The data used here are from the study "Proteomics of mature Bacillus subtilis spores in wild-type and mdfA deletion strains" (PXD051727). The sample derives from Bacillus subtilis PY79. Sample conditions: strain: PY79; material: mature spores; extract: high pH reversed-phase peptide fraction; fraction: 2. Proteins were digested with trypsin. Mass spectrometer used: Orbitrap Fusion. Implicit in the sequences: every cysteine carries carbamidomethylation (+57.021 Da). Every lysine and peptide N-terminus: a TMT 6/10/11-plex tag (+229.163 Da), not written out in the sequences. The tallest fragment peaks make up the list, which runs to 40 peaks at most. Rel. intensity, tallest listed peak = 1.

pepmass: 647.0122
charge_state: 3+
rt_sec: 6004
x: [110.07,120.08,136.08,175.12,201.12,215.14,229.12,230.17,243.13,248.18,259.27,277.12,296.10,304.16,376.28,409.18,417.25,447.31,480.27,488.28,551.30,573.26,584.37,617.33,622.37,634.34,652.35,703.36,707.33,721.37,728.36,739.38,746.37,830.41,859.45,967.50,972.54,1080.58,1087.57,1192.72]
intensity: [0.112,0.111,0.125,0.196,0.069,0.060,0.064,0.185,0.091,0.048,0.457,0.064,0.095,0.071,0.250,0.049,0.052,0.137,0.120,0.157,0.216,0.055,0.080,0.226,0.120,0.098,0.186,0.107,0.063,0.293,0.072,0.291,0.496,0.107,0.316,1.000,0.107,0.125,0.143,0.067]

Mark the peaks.
136.08 -> Y immonium; 175.12 -> y1; 201.12 -> internal-SL; 215.14 -> internal-LE-CO; 229.12 -> internal-LD; 230.17 -> intact tag; 243.13 -> internal-LE; 304.16 -> y2; 417.25 -> y3; 480.27 -> b2; 488.28 -> y4; 551.30 -> b3; 617.33 -> y5; 634.34 -> b4-H2O; 652.35 -> b4; 721.37 -> b5-H2O; 728.36 -> y6-H2O; 739.38 -> b5; 746.37 -> y6; 859.45 -> y7; 967.50 -> b7; 972.54 -> y8; 1080.58 -> b8; 1087.57 -> y9

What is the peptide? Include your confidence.
SYATSLDLLEEAIER
Reliability: 99%

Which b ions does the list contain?
b2, b3, b4, b5, b7 and b8.

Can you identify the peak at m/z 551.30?
For m/z 551.30, the assignment is b3: the first 3 residues (SYA), charge 1+.